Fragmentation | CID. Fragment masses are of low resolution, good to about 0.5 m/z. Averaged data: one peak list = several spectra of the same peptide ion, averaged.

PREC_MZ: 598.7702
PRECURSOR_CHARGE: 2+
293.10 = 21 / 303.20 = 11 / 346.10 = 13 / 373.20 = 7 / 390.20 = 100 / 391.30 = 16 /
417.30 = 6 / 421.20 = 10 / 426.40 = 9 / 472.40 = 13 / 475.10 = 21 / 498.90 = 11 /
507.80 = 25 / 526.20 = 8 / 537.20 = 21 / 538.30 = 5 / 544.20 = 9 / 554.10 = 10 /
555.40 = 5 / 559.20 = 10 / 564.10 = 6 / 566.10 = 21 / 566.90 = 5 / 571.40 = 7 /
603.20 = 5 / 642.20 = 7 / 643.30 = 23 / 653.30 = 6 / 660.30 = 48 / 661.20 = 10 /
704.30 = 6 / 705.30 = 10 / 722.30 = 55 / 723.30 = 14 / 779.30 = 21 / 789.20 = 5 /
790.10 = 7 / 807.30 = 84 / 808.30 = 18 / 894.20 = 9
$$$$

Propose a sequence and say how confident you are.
{"Q[Gln->pyro-Glu]AYEQGFSQR": "secure, 99%"}

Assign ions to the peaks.
303.20 = y2; 346.10 = b3; 373.20 = y3-NH3; 390.20 = y3; 391.30 = y3 isotope; 417.30 = y7-H2O++; 426.40 = y7++; 475.10 = b4; 507.80 = y8++; 537.20 = y4; 538.30 = y4 isotope; 603.20 = b5; 642.20 = b6-H2O; 643.30 = b6-NH3; 660.30 = b6; 661.20 = b6 isotope; 704.30 = y6-H2O; 705.30 = y6-NH3; 722.30 = y6; 723.30 = y6 isotope; 779.30 = a7; 789.20 = b7-H2O; 807.30 = b7; 808.30 = b7 isotope; 894.20 = b8

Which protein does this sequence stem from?
G/U mismatch-specific DNA glycosylase (mug, P0A9H1), residues 110 to 119.

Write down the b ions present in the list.
b3, b4, b5, b6, b7 and b8.

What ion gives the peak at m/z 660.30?
m/z 660.30, ion b6, the first 6 residues (QAYEQG), charge 1+.

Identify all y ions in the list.
y2, y3, y4, y6, y7 and y8.